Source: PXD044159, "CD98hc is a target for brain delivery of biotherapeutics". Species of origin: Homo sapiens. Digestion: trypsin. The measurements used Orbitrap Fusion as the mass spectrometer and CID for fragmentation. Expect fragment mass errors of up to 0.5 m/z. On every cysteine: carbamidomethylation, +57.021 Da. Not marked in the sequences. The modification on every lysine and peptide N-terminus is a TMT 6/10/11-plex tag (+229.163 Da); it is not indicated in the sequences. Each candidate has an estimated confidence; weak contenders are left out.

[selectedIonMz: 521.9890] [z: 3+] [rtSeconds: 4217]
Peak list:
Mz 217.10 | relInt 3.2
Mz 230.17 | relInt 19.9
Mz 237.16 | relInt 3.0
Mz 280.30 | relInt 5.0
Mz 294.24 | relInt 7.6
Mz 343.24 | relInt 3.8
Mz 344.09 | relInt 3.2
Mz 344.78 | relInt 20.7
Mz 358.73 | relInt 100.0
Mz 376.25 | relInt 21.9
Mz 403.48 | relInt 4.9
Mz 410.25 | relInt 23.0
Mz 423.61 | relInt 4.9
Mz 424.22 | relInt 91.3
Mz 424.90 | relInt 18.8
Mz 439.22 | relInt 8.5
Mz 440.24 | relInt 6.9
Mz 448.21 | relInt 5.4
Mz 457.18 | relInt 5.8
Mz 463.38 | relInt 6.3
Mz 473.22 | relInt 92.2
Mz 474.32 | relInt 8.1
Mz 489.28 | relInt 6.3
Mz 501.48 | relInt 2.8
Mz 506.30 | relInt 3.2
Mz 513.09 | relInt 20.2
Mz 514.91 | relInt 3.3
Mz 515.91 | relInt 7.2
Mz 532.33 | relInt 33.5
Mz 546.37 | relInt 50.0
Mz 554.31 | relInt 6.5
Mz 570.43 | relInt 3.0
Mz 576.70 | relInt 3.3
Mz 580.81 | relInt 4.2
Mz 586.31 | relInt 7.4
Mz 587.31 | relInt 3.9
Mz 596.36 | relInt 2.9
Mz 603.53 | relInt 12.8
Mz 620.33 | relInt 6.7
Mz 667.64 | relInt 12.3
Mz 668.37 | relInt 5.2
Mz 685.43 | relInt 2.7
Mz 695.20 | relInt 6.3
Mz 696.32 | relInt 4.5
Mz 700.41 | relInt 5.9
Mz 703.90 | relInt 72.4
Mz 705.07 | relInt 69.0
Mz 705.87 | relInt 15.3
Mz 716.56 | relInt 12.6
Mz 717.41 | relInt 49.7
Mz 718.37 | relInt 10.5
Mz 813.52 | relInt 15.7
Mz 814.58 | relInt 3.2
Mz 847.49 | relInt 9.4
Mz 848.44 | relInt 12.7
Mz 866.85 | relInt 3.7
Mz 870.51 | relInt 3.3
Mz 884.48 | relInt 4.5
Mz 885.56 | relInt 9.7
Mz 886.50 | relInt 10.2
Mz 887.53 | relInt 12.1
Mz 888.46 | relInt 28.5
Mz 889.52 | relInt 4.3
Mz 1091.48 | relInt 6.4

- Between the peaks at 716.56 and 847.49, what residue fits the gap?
  Gap: 130.93 | Match: methionine (M) | Residue mass: 131.04

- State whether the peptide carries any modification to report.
  No reportable modification.

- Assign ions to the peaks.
  y1 +K 376.25 | y2 +P 473.22 | y2++ 237.16 | y3 +F 620.33 | y4 +P 717.41 | y5 +M 848.44 | y5++ 424.90 | y6++ +E 489.28 | b1++ +K 294.24 | b2 +E 716.56 | b2++ 358.73 | b3 +M 847.49 | b3++ 424.22 | b5 +PF 1091.48 | b5++ 546.37 | y4-NH3 700.41 | y2 iso1 474.32 | y4 iso1 718.37

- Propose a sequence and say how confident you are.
  1. KEMPFPK (confident)

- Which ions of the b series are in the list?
  b1, b2, b3 and b5.